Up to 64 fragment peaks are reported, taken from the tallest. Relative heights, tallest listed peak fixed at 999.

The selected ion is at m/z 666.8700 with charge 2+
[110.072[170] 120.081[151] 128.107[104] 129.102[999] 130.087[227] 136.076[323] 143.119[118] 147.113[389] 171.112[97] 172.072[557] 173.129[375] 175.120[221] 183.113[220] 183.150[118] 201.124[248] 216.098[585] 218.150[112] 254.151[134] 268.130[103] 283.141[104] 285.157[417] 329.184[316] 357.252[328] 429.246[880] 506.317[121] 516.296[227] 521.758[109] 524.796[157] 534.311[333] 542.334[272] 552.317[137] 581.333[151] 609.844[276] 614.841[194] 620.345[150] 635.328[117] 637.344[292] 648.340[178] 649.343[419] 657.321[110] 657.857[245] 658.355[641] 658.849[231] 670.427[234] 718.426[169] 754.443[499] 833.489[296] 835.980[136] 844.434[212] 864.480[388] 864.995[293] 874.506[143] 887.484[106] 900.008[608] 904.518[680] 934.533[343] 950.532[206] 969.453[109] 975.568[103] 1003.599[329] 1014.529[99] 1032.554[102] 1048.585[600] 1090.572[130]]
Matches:
- NGLNTYKLPNAK, probability 50%
- NGINTYKLPNAK, probability 50%
Measured neutral mass: 1331.725 Da
Peak assignments under the best match:
129.102 y1-H2O
130.087 y1-NH3
136.076 immonium Y
147.113 y1
172.072 b2
201.124 y2-NH3
218.150 y2
268.130 b3-NH3
283.141 PNA internal
285.157 b3
329.184 LNT internal
429.246 y4
524.796 y9(2+)
542.334 y5
581.333 y10(2+)
609.844 y11(2+)
657.857 parent-H2O(2+)
658.355 parent-NH3(2+)
670.427 y6
833.489 y7
934.533 y8
1048.585 y9

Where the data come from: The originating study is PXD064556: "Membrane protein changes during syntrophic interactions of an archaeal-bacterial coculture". Species listed for the study: Nitratidesulfovibrio vulgaris str. Hildenborough and Methanococcus maripaludis S2. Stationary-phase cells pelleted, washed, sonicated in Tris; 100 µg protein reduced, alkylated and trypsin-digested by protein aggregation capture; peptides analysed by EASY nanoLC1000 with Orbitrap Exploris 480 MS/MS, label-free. Conditions of this sample: treatment: monoculture; material: whole cells; medium: CCMA medium, anaerobic, 37 °C; time: stationary phase. Protease for the digest: trypsin. Peptides were fragmented with HCD and the spectra were recorded on Orbitrap Exploris 480.